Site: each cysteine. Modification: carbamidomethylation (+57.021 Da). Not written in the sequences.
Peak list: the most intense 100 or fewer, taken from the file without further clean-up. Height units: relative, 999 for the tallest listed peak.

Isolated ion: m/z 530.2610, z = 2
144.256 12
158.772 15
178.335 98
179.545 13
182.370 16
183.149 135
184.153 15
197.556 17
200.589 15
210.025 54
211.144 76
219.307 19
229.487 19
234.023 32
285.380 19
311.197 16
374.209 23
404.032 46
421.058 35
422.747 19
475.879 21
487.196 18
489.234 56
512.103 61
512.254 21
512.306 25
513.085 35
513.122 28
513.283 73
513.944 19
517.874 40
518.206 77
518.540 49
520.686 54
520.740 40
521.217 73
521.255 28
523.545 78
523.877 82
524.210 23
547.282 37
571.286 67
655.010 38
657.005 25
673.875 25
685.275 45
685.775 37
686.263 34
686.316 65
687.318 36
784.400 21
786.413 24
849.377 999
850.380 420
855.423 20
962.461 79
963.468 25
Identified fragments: 849.38 y7, 850.38 y7 isotope, 183.15 a2, 962.46 y8, 211.14 b2, 571.29 y5, 686.32 y6, 489.23 b4, 687.32 y6 isotope, 521.26 prec-18^2, 963.47 y8 isotope, 374.21 b3, 184.15 a2 isotope
Sequence: PIYDYFGGK
Posterior probability: 95%
Alternative assignments: none
Modified residues: none
Elemental formula: C52H70N10O14
Calculated mass: 1058.5073 Da
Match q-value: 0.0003
Species: Staphylococcus aureus
Observed mass: 1058.507 Da
Residues the ladder does not order: Y5-K9

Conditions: The analysed material came from Staphylococcus aureus. Live cells labelled with biotinylated probes (2 µM) or DMSO, lysed in RIPA, streptavidin enrichment, on-bead trypsin digestion, C18 cleanup; nanoLC C18 60 min gradient, Orbitrap Exploris 480 DDA Top20; Proteome Discoverer 2.5. Sample conditions: strain: USA300 JE2; material: cells; medium: tryptic soy agar with 100 mM MgCl2; time: 24 h growth; extract: streptavidin enrichment of probe-labelled proteins. Proteins were subjected to digestion with trypsin. Fragmentation technique: CID.